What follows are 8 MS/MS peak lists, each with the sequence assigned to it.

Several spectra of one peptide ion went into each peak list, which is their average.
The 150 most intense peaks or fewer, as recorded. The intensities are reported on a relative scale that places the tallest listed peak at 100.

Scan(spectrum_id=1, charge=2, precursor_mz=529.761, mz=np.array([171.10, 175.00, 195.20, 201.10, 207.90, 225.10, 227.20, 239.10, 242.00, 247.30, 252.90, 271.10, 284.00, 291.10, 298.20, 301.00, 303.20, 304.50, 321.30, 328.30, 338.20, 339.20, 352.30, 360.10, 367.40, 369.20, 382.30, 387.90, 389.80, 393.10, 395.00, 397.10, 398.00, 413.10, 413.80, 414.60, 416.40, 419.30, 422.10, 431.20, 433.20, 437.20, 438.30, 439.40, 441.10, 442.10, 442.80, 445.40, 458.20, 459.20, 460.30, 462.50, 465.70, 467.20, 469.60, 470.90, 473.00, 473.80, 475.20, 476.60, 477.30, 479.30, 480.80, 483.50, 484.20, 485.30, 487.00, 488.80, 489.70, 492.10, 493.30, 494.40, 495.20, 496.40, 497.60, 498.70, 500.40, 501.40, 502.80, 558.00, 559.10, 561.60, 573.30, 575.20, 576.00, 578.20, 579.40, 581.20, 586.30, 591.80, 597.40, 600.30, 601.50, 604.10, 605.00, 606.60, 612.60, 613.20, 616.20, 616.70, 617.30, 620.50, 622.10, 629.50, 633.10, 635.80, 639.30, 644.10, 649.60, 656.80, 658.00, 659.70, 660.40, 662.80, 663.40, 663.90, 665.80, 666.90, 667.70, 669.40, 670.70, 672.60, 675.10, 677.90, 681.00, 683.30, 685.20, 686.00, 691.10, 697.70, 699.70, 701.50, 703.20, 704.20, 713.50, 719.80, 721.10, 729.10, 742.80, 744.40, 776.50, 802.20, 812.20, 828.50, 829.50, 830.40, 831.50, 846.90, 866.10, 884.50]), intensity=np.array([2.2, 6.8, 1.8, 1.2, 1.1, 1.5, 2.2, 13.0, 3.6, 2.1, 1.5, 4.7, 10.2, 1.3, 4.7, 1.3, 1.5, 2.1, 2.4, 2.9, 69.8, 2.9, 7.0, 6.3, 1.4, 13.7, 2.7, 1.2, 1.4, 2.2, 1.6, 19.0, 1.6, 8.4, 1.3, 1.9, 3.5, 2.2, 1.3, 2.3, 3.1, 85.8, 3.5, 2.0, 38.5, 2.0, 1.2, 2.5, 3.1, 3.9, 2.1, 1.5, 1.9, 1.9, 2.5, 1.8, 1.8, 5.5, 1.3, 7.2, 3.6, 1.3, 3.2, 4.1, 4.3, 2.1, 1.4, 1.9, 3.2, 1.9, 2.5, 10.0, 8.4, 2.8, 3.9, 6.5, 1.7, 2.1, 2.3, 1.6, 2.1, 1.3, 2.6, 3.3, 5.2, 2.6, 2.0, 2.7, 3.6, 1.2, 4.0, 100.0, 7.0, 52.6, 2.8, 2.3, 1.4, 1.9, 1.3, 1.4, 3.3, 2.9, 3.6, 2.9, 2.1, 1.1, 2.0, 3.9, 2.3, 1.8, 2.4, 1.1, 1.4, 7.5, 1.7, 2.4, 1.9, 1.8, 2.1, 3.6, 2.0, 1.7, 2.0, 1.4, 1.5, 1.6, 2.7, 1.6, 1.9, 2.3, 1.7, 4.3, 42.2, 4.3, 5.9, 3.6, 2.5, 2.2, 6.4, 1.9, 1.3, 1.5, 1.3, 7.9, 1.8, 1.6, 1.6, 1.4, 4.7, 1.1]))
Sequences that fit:
* ETDLYVYR (prob. 0.99)
Fragment assignments: 338.20 is y2, 437.20 is y3, 600.30 is y4, 828.50 is y6, 459.20 is b4, 441.10 is b4-H2O, 703.20 is b6-H2O, 438.30 is y3 13C, 442.10 is b4-H2O 13C, 704.20 is b6-H2O 13C, 829.50 is y6 13C

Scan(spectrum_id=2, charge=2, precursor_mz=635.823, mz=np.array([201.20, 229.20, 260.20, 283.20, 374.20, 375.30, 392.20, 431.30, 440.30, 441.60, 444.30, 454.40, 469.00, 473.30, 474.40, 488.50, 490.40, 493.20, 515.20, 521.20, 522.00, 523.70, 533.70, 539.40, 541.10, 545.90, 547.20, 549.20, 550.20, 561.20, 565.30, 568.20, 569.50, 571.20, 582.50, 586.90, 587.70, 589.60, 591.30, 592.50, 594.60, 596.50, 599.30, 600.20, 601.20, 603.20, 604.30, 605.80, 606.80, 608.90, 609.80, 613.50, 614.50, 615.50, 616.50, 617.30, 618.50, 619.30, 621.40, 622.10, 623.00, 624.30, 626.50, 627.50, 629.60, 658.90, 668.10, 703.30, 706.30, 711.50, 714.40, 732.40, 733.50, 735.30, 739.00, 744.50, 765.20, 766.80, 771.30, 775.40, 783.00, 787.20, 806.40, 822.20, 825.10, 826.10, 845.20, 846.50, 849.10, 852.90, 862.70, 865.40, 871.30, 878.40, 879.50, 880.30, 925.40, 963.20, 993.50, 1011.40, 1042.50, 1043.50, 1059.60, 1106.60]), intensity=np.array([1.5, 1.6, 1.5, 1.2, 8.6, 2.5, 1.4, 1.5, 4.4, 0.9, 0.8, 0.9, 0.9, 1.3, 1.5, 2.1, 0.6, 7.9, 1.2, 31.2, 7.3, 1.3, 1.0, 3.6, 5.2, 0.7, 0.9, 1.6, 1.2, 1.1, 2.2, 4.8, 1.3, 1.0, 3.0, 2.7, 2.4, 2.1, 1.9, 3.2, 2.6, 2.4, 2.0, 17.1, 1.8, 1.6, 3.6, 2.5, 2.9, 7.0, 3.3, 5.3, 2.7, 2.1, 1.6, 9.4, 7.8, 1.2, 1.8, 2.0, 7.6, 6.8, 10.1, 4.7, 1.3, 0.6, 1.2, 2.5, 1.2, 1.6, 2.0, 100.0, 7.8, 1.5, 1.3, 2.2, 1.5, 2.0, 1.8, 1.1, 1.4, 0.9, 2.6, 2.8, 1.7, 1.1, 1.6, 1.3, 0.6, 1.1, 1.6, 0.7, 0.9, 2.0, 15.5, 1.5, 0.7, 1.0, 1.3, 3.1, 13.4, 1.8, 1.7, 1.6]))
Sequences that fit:
* EVYFPM[Oxidation]LDLK (prob. 0.99)
Fragment assignments: 732.40 is y6, 879.50 is y7, 440.30 is y7++, 1042.50 is y8, 539.40 is b4, 1011.40 is b8, 617.30 is y5-H2O, 374.20 is b3-H2O, 521.20 is b4-H2O, 626.50 is precursor-H2O++, 733.50 is y6 13C, 1043.50 is y8 13C

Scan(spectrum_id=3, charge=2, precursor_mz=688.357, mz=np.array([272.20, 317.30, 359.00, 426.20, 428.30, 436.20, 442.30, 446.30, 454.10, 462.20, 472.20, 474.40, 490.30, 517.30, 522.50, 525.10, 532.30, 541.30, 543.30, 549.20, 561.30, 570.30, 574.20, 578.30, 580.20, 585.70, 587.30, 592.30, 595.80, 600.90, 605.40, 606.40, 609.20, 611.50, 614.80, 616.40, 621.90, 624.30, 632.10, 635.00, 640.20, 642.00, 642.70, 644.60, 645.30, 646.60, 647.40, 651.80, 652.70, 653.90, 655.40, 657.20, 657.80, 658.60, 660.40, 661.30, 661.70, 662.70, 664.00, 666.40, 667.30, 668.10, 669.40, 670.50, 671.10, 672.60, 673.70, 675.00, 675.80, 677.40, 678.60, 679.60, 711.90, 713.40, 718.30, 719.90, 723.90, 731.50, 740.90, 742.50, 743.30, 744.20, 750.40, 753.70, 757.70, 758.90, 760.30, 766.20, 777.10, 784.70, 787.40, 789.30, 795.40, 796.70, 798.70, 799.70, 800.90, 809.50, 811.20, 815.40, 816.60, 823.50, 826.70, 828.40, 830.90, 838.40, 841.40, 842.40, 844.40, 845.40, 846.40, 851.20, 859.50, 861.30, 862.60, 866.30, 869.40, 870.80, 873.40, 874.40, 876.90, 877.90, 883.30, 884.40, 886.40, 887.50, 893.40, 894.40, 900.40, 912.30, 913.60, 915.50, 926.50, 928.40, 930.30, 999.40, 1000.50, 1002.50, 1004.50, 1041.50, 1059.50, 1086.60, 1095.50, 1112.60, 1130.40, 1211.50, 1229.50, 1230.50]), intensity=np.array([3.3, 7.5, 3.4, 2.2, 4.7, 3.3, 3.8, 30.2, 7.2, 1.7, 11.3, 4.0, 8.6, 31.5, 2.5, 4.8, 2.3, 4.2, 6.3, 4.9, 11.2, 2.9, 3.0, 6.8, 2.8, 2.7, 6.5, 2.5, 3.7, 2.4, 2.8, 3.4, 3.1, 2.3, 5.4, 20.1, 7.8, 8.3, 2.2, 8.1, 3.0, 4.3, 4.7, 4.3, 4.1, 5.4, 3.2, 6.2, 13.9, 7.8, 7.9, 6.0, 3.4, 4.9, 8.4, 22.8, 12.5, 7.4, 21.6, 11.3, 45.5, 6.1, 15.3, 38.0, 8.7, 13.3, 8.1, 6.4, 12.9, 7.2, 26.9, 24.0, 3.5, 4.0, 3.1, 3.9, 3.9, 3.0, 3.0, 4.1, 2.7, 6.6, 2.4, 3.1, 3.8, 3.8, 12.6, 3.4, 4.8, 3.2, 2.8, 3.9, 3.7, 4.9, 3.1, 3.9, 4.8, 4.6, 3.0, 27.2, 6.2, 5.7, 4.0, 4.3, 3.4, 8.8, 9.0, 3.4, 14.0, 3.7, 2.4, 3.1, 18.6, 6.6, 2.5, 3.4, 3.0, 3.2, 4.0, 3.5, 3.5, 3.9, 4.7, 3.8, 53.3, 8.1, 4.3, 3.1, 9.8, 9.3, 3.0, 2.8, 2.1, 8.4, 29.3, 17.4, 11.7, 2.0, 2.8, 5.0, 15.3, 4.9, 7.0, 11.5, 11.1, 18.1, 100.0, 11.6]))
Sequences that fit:
* DSSSLAQAVAEAVK (prob. 0.99)
Fragment assignments: 317.30 is y3, 446.30 is y4, 517.30 is y5, 616.40 is y6, 815.40 is y8, 886.40 is y9, 999.40 is y10, 1086.60 is y11, 490.30 is b5, 561.30 is b6, 760.30 is b8, 859.50 is b9, 930.30 is b10, 1059.50 is b11, 1130.40 is b12, 1229.50 is b13, 669.40 is y7-H2O, 359.00 is b4-H2O, 472.20 is b5-H2O, 841.40 is b9-H2O, 912.30 is b10-H2O, 1041.50 is b11-H2O, 1112.60 is b12-H2O, 1211.50 is b13-H2O, 462.20 is a5, 816.60 is y8 13C, 887.50 is y9 13C, 1000.50 is y10 13C, 1230.50 is b13 13C

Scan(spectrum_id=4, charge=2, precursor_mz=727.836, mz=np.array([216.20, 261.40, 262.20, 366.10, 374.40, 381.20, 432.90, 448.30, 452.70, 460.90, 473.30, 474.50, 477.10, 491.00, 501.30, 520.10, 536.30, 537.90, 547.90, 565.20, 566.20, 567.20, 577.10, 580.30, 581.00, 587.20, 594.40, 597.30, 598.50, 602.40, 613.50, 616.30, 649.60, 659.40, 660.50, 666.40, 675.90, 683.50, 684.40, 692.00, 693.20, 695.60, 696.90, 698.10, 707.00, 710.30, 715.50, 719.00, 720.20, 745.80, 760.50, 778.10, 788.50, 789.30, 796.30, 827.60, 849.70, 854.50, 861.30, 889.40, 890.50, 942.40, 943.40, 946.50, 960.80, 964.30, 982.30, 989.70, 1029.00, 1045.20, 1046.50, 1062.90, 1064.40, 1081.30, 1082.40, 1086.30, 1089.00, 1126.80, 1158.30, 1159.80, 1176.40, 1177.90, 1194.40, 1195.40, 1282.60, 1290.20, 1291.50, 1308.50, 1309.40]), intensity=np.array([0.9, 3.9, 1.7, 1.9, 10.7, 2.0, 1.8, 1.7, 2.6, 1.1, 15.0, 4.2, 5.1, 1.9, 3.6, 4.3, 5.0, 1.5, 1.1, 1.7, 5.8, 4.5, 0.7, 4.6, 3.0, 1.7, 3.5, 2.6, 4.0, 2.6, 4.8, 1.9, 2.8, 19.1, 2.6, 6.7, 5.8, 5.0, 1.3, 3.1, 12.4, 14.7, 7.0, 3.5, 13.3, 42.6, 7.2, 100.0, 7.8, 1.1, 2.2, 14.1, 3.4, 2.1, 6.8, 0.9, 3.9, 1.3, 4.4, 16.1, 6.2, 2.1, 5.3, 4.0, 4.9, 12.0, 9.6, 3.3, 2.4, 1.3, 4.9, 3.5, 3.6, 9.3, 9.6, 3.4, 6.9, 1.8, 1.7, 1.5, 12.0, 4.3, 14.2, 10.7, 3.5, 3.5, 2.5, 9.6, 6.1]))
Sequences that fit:
* DYSEATEGEVLNK (prob. 0.99)
Fragment assignments: 374.40 is y3, 473.30 is y4, 602.40 is y5, 659.40 is y6, 788.50 is y7, 889.40 is y8, 566.20 is b5, 796.30 is b7, 982.30 is b9, 1081.30 is b10, 1194.40 is b11, 1308.50 is b12, 942.40 is y9-H2O, 943.40 is y9-NH3, 477.10 is b4-H2O, 778.10 is b7-H2O, 964.30 is b9-H2O, 1291.50 is b12-NH3, 1176.40 is y11 or b11-H2O, 719.00 is precursor-H2O++, 660.50 is y6 13C, 890.50 is y8 13C, 1195.40 is b11 13C, 1309.40 is b12 13C

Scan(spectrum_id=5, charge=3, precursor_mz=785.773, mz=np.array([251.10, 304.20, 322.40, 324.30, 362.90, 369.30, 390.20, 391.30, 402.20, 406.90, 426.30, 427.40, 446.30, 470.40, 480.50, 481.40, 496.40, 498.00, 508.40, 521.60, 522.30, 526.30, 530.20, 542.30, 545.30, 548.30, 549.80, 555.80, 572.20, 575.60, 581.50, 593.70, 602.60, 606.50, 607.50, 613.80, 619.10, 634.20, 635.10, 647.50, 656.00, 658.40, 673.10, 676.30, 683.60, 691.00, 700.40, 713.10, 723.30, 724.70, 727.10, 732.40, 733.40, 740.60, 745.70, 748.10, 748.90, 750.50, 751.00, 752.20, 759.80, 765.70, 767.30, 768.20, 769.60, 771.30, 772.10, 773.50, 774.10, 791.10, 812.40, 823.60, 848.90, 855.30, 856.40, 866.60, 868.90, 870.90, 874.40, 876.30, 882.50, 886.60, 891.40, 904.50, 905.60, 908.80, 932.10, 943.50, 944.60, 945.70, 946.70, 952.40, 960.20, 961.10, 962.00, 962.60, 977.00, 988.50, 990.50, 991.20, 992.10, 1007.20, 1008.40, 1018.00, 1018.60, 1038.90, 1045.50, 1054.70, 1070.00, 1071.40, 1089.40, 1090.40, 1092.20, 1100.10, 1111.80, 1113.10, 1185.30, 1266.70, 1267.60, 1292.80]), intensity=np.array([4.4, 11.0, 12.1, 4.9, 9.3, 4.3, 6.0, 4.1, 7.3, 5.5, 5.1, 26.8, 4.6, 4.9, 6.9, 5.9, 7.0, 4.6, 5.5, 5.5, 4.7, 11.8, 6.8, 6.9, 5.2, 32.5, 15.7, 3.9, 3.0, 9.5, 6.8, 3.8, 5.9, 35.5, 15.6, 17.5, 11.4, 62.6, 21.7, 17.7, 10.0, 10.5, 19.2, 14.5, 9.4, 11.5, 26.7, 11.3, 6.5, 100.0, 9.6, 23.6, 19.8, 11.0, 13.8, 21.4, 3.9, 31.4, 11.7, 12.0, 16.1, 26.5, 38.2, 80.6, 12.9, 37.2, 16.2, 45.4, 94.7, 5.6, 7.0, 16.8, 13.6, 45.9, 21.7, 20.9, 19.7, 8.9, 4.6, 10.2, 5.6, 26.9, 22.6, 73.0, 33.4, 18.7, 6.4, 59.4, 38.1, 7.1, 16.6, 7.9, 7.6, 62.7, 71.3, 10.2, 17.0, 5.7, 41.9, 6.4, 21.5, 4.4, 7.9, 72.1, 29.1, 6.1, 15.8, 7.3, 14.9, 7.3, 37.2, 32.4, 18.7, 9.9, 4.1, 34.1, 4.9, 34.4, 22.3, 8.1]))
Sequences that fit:
* ALHLLVEDVVPLLGDASSTIHR (prob. 0.99)
Fragment assignments: 526.30 is y4, 700.40 is y6, 771.30 is y7, 943.50 is y9, 1266.70 is y12, 634.20 is y12++, 683.60 is y13++, 855.30 is y16++, 904.50 is y17++, 961.10 is y18++, 1018.00 is y19++, 724.70 is y20+++, 548.30 is b5, 647.50 is b6, 324.30 is b6++, 891.40 is b8, 446.30 is b8++, 990.50 is b9, 1089.40 is b10, 545.30 is b10++, 593.70 is b11++, 304.20 is b3-H2O, 530.20 is b5-H2O, 944.60 is y9 13C, 1090.40 is b10 13C, 1267.60 is y12 13C

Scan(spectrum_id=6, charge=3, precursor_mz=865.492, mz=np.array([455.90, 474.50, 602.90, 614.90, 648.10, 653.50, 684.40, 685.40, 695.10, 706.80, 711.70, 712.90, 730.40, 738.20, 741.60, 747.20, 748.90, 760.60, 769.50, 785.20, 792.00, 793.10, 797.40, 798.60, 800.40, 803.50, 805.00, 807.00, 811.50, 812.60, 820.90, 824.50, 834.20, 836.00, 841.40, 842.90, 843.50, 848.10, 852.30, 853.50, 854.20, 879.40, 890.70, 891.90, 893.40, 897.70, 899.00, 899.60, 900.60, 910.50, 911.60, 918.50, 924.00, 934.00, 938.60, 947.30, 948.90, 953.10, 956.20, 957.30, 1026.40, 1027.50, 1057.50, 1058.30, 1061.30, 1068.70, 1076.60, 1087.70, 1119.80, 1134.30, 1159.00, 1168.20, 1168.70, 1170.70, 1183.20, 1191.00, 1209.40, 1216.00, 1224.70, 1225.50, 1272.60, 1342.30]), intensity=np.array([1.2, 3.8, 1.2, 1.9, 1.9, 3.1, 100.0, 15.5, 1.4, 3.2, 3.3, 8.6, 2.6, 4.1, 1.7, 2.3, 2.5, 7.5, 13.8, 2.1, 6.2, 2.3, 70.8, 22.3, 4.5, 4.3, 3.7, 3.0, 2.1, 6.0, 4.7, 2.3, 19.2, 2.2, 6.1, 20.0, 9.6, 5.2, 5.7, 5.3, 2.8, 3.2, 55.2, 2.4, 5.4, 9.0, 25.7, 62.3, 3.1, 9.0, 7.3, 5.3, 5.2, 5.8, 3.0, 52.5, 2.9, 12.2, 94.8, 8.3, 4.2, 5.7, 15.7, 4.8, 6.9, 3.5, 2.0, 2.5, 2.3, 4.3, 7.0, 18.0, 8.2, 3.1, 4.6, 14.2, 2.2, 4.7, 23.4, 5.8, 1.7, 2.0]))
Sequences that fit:
* AIM[Oxidation]HATAGSIVGIGEIFLLPLDVLK (prob. 0.90)
Fragment assignments: 684.40 is y6, 797.40 is y7, 910.50 is y8, 1057.50 is y9, 1170.70 is y10, 712.90 is b15++, 769.50 is b16++, 842.90 is b17++, 899.60 is b18++, 956.20 is b19++, 1168.20 is b23++, 1224.70 is b24++, 890.70 is b18-H2O++, 947.30 is b19-H2O++, 685.40 is y6 13C, 798.60 is y7 13C, 1058.30 is y9 13C

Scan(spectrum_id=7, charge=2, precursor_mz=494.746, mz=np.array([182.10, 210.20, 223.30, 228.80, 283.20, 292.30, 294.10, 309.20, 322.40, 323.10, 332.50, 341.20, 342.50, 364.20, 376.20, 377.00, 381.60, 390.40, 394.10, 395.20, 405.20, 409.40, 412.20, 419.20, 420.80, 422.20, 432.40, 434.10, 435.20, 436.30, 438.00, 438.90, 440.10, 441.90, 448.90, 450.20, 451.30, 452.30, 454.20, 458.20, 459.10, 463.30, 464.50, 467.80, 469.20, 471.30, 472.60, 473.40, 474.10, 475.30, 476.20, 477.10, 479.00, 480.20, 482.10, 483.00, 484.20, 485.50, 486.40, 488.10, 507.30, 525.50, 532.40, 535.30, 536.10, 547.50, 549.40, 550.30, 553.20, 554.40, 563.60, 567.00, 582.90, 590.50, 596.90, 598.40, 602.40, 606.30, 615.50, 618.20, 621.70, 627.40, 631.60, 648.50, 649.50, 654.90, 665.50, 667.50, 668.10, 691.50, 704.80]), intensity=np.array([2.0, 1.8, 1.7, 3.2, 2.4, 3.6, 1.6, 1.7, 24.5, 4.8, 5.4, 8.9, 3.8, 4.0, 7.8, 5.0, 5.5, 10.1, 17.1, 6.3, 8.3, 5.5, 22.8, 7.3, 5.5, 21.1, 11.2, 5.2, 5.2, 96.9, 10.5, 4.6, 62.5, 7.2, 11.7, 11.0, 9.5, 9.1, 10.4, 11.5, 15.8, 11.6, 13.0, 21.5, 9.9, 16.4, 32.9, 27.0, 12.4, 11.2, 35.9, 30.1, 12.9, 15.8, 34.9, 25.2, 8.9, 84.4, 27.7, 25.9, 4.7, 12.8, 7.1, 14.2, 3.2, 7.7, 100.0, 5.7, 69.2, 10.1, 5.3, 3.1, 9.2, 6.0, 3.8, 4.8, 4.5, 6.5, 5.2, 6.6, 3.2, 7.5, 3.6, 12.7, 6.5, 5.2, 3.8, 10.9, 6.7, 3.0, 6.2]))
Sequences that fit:
* E[Glu->pyro-Glu]DGGVINFR (prob. 0.99)
Fragment assignments: 322.40 is y2, 436.30 is y3, 549.40 is y4, 648.50 is y5, 341.20 is b4, 440.10 is b5, 553.20 is b6, 667.50 is b7, 323.10 is b4-H2O, 422.20 is b5-H2O, 535.30 is b6-H2O, 485.50 is precursor-H2O++, 550.30 is y4 13C

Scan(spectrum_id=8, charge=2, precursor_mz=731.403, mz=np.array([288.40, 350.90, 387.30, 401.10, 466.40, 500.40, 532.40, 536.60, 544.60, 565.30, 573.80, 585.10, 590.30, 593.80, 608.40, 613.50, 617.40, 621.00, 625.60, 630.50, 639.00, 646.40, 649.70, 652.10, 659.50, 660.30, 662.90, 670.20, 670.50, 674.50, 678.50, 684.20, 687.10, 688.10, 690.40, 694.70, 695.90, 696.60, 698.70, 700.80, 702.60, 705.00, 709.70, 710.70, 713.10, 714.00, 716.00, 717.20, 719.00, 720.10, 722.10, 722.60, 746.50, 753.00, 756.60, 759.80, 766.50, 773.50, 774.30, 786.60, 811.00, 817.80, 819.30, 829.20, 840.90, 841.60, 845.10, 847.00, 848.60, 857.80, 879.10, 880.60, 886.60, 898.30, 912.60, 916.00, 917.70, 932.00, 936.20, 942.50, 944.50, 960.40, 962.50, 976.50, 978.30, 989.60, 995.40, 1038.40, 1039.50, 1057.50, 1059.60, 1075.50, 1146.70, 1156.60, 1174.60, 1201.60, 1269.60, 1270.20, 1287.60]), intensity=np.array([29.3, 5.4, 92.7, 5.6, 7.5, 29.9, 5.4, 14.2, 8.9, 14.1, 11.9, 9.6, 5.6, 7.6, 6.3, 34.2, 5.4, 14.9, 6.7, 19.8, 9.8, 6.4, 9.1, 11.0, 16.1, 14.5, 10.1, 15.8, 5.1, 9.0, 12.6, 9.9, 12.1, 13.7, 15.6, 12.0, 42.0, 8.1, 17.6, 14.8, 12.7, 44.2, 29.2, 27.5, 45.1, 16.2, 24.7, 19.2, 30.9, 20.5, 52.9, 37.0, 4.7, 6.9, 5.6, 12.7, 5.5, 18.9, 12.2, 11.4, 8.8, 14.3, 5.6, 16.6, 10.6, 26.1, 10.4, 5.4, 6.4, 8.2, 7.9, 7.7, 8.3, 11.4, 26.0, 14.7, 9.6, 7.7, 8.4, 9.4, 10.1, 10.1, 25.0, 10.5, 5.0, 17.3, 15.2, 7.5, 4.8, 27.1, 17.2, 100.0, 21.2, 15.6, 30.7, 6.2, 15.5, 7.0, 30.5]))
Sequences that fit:
* DSISM[Oxidation]AIDLLVIR (prob. 0.99)
Fragment assignments: 387.30 is y3, 500.40 is y4, 613.50 is y5, 841.60 is y7, 912.60 is y8, 1059.60 is y9, 1146.70 is y10, 630.50 is y11++, 962.50 is b9, 1075.50 is b10, 1174.60 is b11, 1287.60 is b12, 944.50 is b9-H2O, 1057.50 is b10-H2O, 1156.60 is b11-H2O, 722.10 is precursor-H2O++

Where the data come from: Sample species: Schizosaccharomyces pombe. Fragmentation was carried out by CID. Fragments were measured at unit resolution, so match them within 0.5 m/z.